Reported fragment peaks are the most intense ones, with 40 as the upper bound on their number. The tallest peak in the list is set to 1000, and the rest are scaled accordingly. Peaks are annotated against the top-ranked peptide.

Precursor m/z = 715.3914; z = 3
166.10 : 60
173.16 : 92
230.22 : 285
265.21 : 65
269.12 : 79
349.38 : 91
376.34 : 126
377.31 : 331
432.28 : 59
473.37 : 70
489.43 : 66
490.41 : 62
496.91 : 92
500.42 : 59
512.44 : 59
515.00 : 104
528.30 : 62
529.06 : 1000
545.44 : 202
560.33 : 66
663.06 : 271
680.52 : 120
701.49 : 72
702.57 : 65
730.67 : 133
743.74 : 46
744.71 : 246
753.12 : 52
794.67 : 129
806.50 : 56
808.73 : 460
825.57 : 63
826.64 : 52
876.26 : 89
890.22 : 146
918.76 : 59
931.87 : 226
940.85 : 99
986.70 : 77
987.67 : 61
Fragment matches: 166.10: y1 +F, 265.21: y2 +V, 377.31: b1 +(tmt)-F, 545.44: b3 +PA, 663.06: b9^2+, 744.71: b10^2+ +Y, 808.73: b11^2+ +Q, 890.22: b12^2+ +Y, 940.85: b13^2+ +T, 349.38: a1, 529.06: b6^2+ or y4
Best candidate: (tmt)-FPAPGK(tmt)PGNYQYTVF
Posterior probability: 99%
Lower-ranked matches: none in contention
Molecular formula: C98[13C]8H152N20[15N]2O25 | Theoretical neutral mass: 2143.1508 Da | Mass error: +0.7 ppm | Share of listed intensity explained: 54% | Backbone bonds with an ion: 8 of 14 | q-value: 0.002 | Peptide ends: one end was not made by the enzyme | Residues whose order the peaks leave open: P2-A3, P4-N9

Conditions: The sample analysed here came from Homo sapiens. enzyme=trypsin. MS instrument: Orbitrap Fusion | fragmentation: HCD. Fragments were measured at unit resolution, so match them within 0.5 m/z.